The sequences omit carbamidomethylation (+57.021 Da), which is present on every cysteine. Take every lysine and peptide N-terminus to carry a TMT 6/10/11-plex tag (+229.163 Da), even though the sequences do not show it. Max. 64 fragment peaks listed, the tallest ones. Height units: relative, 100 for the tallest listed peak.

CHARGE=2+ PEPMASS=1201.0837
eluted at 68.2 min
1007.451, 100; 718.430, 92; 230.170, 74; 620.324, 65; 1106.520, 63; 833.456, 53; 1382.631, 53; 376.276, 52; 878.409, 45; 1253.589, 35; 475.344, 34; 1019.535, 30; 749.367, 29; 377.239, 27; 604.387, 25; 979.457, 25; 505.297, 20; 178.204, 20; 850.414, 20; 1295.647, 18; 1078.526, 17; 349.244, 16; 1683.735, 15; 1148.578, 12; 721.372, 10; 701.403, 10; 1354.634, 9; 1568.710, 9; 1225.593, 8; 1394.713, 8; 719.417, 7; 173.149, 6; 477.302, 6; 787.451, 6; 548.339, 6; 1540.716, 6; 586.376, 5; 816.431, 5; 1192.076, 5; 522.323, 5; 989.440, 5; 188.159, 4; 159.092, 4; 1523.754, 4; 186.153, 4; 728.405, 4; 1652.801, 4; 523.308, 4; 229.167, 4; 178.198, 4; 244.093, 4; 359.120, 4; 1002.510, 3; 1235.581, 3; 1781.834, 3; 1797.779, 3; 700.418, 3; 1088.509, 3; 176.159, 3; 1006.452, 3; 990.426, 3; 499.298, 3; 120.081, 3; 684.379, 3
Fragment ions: 376.276: y1, 475.344: y2, 604.387: y3, 718.430: y4, 833.456: y5, 1019.535: y6, 1148.578: y7, 1295.647: y8, 1394.713: y9, 1523.754: y10, 1652.801: y11, 1781.834: y12, 377.239: b1, 505.297: b2, 620.324: b3, 749.367: b4, 878.409: b5, 1007.451: b6, 1106.520: b7, 1253.589: b8, 1382.631: b9, 1568.710: b10, 1683.735: b11, 1797.779: b12, 586.376: y3-H2O, 700.418: y4-H2O, 701.403: y4-NH3, 816.431: y5-NH3, 1002.510: y6-NH3, 989.440: b6-H2O, 990.426: b6-NH3, 1088.509: b7-H2O, 1235.581: b8-H2O, 349.244: a1, 477.302: a2, 721.372: a4, 850.414: a5, 979.457: a6, 1078.526: a7, 1225.593: a8, 1354.634: a9, 1540.716: a10, 1192.076: prec-H2O++, 244.093: QD internal, 359.120: N(+0.98)NE internal, 120.081: imm F, 159.092: imm W, 230.170: tag ion
What it could be:
#1 FQDEEEVFEWN(+0.98)NEVK | near certain, 98%
Modifications: deamidation on N11
Elemental formula: C103[13C]8H159N21[15N]2O36
Calculated mass: 2400.1527 Da
Cleavages seen: 14 of 14
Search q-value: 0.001
Organism: Mus musculus
Observed mass: 2400.153 Da
Order not shown by the fragments: none

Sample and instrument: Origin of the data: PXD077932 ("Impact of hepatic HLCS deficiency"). The analysed material came from Mus musculus. Sample conditions: run type: fraction series; material: liver; genotype: Hlcs floxed; time: 24 h fasted; tmt mix: eGFP-injected control and iCre-injected Hlcs liver knockout; fraction: 20. The digesting enzyme was trypsin. The fragmentation method was HCD, and the measurements were made on Orbitrap Fusion Lumos.